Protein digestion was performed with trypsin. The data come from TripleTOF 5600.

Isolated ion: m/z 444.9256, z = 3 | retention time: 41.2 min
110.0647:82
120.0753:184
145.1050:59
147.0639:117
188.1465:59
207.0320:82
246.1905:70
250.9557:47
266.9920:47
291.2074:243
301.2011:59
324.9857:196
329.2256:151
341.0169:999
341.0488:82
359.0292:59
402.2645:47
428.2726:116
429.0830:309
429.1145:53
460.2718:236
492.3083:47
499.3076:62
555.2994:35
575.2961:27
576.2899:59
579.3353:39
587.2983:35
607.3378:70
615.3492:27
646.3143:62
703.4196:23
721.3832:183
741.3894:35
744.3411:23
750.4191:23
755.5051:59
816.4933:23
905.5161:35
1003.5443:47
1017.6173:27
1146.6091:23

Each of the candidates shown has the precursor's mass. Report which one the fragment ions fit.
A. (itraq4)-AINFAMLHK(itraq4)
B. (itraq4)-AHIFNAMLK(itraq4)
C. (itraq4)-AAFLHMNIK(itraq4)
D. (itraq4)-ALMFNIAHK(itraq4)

D

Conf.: very high
Labelled peaks: 428.2726 (y2+), 499.3076 (y3+), 329.2256 (b2+), 460.2718 (b3+), 607.3378 (b4+), 721.3832 (b5+), 905.5161 (b7+)